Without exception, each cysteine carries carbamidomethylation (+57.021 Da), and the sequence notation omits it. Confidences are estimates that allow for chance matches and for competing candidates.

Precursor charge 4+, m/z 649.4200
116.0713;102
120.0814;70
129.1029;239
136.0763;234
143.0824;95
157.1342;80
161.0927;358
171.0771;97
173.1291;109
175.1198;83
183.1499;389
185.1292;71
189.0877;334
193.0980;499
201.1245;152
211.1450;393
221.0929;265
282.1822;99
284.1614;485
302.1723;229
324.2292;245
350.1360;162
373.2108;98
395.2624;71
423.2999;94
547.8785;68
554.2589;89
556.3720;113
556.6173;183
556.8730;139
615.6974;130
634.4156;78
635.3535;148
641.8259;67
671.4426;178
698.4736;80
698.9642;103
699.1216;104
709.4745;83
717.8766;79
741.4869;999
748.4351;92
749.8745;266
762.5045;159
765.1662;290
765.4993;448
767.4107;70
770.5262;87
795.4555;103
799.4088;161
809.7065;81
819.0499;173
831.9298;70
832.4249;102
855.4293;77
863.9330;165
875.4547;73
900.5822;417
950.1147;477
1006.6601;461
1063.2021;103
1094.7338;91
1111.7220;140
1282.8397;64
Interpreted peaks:
741.49	y19³⁺
284.16	b3-H2O
950.11	y16²⁺
1006.66	y17²⁺
765.50	y20³⁺ iso1
900.58	y15²⁺
211.15	internal PI
183.15	internal PI-CO
161.09	a2
189.09	b2
765.17	y20³⁺
324.23	internal PII
129.10	y1-H2O
136.08	imm. Y
302.17	b3
671.44	y17³⁺
819.05	y14²⁺
762.50	y13²⁺
201.12	internal SL
1111.72	y19²⁺
173.13	internal SL-CO
1063.20	y18²⁺
282.18	internal LAP
373.21	b4
171.08	b2-H2O
423.30	internal PIIV
1094.73	y9
770.53	y6
157.13	internal LA-CO
185.13	internal LA
547.88	y9²⁺
1282.84	y11
Rank 1: TSLAPIIVYIKITSPKVLQRLIK
How sure: 99%
Formula: C123H216N30O30
Calculated mass: 2593.6299 Da
Precursor mass error: +8.1 ppm
Cleavages seen: 12 of 22
Protein: Voltage-dependent L-type calcium channel subunit beta-1 (CACNB1, Q02641)
Residues: 335-357
Taxon: Homo sapiens

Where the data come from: This sample is of Homo sapiens origin. enzyme=trypsin. The peptide ions were fragmented by HCD.